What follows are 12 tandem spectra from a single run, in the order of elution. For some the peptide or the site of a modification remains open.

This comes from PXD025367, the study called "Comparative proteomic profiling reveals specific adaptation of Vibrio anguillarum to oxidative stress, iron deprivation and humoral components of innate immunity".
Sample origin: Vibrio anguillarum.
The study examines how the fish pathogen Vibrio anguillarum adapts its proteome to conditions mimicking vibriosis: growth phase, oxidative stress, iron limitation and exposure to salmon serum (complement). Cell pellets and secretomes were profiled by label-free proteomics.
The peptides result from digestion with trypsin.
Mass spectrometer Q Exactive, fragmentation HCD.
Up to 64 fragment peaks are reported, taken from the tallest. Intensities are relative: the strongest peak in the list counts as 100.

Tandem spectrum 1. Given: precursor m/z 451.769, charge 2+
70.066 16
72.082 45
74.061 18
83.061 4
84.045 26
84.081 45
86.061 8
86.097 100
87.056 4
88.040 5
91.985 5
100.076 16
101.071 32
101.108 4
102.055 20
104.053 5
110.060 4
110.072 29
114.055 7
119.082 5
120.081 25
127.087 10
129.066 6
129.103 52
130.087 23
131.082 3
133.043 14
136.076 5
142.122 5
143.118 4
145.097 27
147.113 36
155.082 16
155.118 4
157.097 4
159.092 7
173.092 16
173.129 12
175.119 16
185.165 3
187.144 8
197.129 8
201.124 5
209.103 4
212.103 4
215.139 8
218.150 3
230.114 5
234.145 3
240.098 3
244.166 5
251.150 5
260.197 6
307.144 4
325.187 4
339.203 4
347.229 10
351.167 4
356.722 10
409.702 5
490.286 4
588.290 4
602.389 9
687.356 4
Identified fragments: {"72.082": "imm. V", "74.061": "imm. T", "84.045": "imm. Q-NH3", "84.081": "imm. K-NH3", "86.097": "imm. L/I", "101.071": "imm. Q", "101.108": "imm. K", "129.103": "y1-H2O", "130.087": "y1-NH3", "145.097": "a2", "147.113": "y1", "155.082": "b2-H2O", "173.092": "b2", "215.139": "y4-NH3++", "260.197": "y2", "347.229": "y3", "356.722": "y7-H2O++", "602.389": "y6"}
Putative peptide: ATQGVVSIK (favoured, 65%) / another sequence or form (outside chance, 35%)

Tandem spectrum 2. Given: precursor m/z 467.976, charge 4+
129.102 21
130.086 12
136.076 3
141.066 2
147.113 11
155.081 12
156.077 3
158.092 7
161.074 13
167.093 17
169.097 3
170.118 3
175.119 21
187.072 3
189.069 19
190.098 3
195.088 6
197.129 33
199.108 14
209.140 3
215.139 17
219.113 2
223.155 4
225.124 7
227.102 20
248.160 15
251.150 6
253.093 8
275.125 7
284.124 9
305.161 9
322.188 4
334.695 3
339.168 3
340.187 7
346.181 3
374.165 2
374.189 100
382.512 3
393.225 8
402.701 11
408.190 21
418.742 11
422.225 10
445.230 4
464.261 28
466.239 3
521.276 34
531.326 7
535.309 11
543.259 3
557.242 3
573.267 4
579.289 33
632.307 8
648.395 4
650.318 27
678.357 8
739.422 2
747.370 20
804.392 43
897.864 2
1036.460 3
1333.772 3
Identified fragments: none made
Putative peptide: no confident match

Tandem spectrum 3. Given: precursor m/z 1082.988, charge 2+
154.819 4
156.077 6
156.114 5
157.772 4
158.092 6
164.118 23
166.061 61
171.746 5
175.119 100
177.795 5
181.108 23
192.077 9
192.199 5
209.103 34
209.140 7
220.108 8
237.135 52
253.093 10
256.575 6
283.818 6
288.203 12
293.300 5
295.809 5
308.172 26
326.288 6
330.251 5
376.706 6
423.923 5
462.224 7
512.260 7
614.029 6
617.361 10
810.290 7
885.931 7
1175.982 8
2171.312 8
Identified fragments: {"158.092": "y1-NH3", "175.119": "y1", "181.108": "internal HA-CO", "209.103": "internal HA", "209.140": "a2", "237.135": "b2", "253.093": "internal HD", "288.203": "y2", "308.172": "b3", "617.361": "y5"}
Putative peptide: VHAHDENNEC(+57.02)GLGDTVEIR (probable, 85%) / another sequence or form (outside chance, 15%)
PTMs: carbamidomethylation on C10
Calculated monoisotopic mass: 2163.9603 Da
Intensity explained: 55%

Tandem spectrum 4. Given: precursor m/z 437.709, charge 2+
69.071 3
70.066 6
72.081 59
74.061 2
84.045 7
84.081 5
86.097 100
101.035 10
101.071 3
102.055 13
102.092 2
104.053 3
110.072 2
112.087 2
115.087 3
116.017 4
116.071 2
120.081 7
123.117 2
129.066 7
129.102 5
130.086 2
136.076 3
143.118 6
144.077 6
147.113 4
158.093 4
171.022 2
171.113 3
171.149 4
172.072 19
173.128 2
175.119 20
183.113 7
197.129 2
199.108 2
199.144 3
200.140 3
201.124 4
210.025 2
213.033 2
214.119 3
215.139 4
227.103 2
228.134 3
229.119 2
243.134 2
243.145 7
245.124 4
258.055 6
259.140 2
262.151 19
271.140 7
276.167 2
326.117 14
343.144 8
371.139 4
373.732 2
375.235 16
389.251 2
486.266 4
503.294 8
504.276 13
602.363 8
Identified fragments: none made
Putative peptide: unidentified

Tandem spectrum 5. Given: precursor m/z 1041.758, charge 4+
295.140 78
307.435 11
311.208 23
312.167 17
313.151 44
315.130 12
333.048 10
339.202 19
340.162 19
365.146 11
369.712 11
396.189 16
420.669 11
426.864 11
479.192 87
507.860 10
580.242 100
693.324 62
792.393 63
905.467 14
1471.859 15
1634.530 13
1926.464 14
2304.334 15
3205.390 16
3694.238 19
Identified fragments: {"295.140": "internal PSQ-H2O", "313.151": "internal PSQ", "315.130": "internal NAE", "339.202": "internal LPAG", "340.162": "b4-H2O", "479.192": "y4", "580.242": "y5", "693.324": "y6", "792.393": "y7"}
Putative peptide: GNSVSLTLGFSHPVEHELPAGINAEC(+57.02)PSQTEIVLTGC(+57.02)DK (uncertain, 60%) / another sequence or form (uncertain, 40%)

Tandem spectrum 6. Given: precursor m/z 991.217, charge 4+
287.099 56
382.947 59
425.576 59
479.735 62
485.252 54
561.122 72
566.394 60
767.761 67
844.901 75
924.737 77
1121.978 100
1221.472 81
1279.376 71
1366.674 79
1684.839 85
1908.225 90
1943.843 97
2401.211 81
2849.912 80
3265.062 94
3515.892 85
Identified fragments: none made
Putative peptide: unassigned

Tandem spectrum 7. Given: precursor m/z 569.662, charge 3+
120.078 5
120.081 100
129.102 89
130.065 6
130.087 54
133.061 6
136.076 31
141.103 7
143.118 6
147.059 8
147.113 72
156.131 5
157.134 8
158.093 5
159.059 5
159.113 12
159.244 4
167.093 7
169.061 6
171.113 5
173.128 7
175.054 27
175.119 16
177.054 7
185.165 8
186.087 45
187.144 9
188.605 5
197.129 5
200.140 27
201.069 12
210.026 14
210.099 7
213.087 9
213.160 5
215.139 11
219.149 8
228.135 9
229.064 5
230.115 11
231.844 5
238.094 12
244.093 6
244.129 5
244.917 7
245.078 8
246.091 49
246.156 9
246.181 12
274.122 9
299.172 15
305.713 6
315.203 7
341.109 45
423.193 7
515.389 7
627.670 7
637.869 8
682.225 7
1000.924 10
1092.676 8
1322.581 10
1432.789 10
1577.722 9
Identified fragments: none made
Putative peptide: no confident match

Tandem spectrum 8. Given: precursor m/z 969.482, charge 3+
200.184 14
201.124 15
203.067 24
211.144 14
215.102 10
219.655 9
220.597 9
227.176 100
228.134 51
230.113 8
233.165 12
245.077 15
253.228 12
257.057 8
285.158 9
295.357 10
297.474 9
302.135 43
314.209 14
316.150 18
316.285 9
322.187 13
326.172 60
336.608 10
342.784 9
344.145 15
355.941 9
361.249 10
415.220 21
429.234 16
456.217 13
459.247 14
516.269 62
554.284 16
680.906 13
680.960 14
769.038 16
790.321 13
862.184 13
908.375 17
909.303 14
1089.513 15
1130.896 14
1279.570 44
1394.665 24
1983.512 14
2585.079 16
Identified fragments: {"227.176": "b2", "285.158": "internal VQG", "302.135": "internal SDV", "314.209": "b3", "316.150": "internal LSD", "322.187": "y2", "326.172": "internal PID", "344.145": "internal DEV", "415.220": "internal LSDV", "429.234": "b4", "459.247": "y3", "516.269": "y4", "554.284": "internal PIDEV", "1279.570": "y11"}
Putative peptide: LLSDVQGTPIDEVFIGSC(+57.02)MTNIGHFR (probable, 90%)
PTMs: carbamidomethylation on C18
Calculated monoisotopic mass: 2905.4102 Da
Intensity explained: 49%

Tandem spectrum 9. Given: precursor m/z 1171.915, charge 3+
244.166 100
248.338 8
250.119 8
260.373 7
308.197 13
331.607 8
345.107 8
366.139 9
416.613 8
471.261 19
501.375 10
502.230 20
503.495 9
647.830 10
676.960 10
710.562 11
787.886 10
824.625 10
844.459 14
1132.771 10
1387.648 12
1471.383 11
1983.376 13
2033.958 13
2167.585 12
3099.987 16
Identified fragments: {"244.166": "y2", "308.197": "internal PPI", "471.261": "internal PPIY", "502.230": "internal PAFGE", "844.459": "y8", "1387.648": "b13"}
Putative peptide: TGIESDSQYHAVVPPIYLSTNYSFPAFGEVPK (uncertain, 60%) / another sequence or form (uncertain, 40%)

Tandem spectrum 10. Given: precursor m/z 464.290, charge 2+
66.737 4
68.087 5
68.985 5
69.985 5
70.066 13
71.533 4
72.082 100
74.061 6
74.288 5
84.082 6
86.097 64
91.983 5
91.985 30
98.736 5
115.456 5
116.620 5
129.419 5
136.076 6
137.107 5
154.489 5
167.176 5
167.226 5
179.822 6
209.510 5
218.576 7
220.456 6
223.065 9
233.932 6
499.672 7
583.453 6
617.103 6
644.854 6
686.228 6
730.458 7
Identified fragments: none made
Putative peptide: unidentified

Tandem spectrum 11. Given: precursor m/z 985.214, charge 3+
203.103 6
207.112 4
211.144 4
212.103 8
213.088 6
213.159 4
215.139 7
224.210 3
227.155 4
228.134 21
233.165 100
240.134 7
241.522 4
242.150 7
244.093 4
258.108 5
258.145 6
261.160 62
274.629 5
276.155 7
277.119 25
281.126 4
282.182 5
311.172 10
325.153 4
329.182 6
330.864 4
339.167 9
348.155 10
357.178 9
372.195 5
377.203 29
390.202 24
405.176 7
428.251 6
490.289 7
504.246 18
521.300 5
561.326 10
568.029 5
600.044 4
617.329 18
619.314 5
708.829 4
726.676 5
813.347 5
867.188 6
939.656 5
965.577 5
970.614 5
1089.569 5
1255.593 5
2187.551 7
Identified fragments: {"213.088": "internal PD", "213.159": "internal VI", "215.139": "internal TI", "228.134": "internal AGV", "233.165": "a2", "242.150": "internal IQ", "244.093": "internal QD", "258.108": "internal EAG", "258.145": "y2-H2O", "261.160": "b2", "276.155": "y2", "277.119": "internal FE", "348.155": "internal FEA", "357.178": "internal IQD", "372.195": "b3-H2O", "377.203": "y3", "390.202": "b3", "405.176": "internal FEAG", "490.289": "y4", "561.326": "y5", "617.329": "b6"}
Putative peptide: IFEAGVVTAPVTVRPDATIQDVIALTEK (probable, 90%)
PTMs: none
Calculated monoisotopic mass: 2952.6172 Da
Intensity explained: 67%

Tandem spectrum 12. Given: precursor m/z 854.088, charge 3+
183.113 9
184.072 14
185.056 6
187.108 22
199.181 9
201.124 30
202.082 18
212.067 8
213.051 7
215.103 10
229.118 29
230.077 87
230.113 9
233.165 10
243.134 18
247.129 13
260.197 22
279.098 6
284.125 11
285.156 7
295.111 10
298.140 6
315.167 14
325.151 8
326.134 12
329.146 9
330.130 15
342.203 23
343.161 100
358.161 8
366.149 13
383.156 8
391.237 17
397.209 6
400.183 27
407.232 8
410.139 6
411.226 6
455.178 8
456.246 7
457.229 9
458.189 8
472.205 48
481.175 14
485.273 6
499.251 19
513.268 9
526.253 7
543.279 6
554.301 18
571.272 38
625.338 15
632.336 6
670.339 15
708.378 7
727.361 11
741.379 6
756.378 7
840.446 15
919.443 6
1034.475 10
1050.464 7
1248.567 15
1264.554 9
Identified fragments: none made
Putative peptide: unassigned
Part of the spectrum fits: NDIEVVGINDLIDVDYM(+15.99)AYMLK/3 at m/z 853.75, with b2 230.077, y2 260.197, b3 343.161, y3 391.237, b4 472.205, y4 554.301, b5 571.272, y5 625.338, b6 670.339, b7 727.361, b8 840.446, y8 1050.464, y10 1264.554